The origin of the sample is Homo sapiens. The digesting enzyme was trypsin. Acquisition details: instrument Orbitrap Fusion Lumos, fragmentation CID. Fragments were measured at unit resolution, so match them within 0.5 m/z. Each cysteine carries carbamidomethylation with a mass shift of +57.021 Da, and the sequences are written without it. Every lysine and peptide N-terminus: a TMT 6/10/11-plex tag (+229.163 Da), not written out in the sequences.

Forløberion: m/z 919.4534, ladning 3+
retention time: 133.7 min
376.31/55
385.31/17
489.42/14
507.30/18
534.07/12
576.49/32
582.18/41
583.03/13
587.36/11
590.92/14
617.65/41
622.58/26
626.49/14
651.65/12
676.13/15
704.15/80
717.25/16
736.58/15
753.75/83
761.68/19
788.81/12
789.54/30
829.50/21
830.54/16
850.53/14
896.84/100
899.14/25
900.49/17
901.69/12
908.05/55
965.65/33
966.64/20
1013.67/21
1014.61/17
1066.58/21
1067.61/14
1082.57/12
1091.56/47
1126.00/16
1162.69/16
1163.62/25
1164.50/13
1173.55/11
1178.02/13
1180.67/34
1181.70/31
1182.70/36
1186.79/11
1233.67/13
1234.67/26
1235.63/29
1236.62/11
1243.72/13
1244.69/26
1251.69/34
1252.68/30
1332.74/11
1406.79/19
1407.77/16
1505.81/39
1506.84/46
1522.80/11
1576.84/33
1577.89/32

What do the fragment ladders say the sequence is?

From precursor m/z 919.4534 and charge 3+, the neutral mass comes to 2755.338 Da.

y series, read from the C-terminus, starting from water plus a proton (19.018):
y1 376.31: +357.29 = K(+229.16)
y2 489.42: +113.11 = L/I
y3 576.49: +87.07 = S
y4 736.58: +160.09 = C(+57.02)
y5 850.53: +113.95 = N
y6 965.65: +115.12 = D
y7 1066.58: +100.93 = T
y8 1180.67: +114.09 = N
y9 1251.69: +71.02 = A
Final y -> MH+: 1504.66 = an unread stretch

b ladder from the N-terminus, baseline proton = 1.007:
b 587.36: +586.35 = a gap consistent with K(+229.16), after taking off the terminal +229.16
b 829.50: +242.14 = possibly E + L/I, or N + Q (order not shown)
b 900.49: +70.99 = A
b 1013.67: +113.18 = L/I
b 1243.72: +230.05 = possibly D + D, or E + T, or M + V (order not shown)
b 1406.79: +163.07 = Y
b 1505.81: +99.02 = V
b 1576.84: +71.03 = A

These singly charged ions give only part of the sequence: (586.35 Da)(242.14 Da)AL(230.05 Da)YVANTDNCSLK. Read L as L or I.

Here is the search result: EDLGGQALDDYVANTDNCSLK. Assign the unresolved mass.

Gap 586.35 -> (tmt)-EDL (586.317)
Gap 242.14 -> GGQ (242.102)
Gap 230.05 -> DD (230.054)
The whole peptide comes to 2755.338 Da, against 2755.338 measured.

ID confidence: 0.99
Identified fragments:
376.31 y1+
489.42 y2+
576.49 y3+
736.58 y4+
850.53 y5+
965.65 y6+
1066.58 y7+
534.07 y7++
1180.67 y8+
590.92 y8++
1251.69 y9+
676.13 y10++
587.36 b3+
829.50 b6+
900.49 b7+
1013.67 b8+
1243.72 b10+
622.58 b10++
1406.79 b11+
704.15 b11++
1505.81 b12+
753.75 b12++
1576.84 b13+
788.81 b13++
896.84 b15++
1162.69 y8-H2O+
1163.62 y8-NH3+
1233.67 y9-H2O+
1234.67 y9-NH3+
1332.74 y10-H2O+
626.49 y9++ or b4-H2O+
966.64 y6+ M+1
1067.61 y7+ M+1
1164.50 y8-NH3+ M+1
1181.70 y8+ M+1
1252.68 y9+ M+1
1407.77 b11+ M+1
1577.89 b13+ M+1